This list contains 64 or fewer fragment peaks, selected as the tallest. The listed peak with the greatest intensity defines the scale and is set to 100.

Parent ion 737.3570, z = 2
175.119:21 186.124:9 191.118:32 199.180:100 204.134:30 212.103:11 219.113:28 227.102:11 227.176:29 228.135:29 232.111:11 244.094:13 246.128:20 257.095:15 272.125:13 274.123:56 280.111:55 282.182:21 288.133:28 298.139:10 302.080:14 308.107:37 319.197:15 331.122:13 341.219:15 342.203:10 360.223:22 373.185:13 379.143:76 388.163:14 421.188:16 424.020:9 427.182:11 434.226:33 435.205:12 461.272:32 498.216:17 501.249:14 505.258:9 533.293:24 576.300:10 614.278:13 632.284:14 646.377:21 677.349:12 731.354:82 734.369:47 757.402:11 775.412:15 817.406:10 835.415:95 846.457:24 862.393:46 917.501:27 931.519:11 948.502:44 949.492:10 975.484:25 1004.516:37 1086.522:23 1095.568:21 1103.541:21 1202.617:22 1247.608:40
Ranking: {"FAC(+57.02)FITGTDTGVGK": "high"}
Elemental formula: C65H100N16O21S; Precursor error: +1.7 ppm; Intensity explained: 30%; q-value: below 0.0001; Protein match: ATP-dependent dethiobiotin synthetase BioD (bioD, Q1LS74); Location: 11-24; Order taken from the database: F1-A2, G11-V12, G13-K14
Peak labels: 186.124 = y2-18 | 191.118 = a2 | 204.134 = y2 | 219.113 = b2 | 360.223 = y4 | 379.143 = b3 | 421.188 = C(+57.02)FI internal | 461.272 = y5 | 576.300 = y6 | 677.349 = y7 | 734.369 = y8 | 817.406 = y9-18 | 835.415 = y9 | 948.502 = y10 | 1095.568 = y11
Probable co-eluting peptide: LIDQSAAEIVDTAK, 2+, precursor 737.39. Ions: 227.176 = b2 | 319.197 = y3 | 342.203 = b3 | 434.226 = y4 | 533.293 = y5 | 646.377 = y6 | 846.457 = y8 | 1247.608 = y12

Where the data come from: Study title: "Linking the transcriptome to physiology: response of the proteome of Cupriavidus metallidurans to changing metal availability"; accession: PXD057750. Source species: Cupriavidus metallidurans CH34. Experimental condition: medium: Tris-buffered mineral salt medium with sodium gluconate. Enzymatic digestion was performed using trypsin. MS instrument: Orbitrap Exploris 480 | fragmentation: HCD.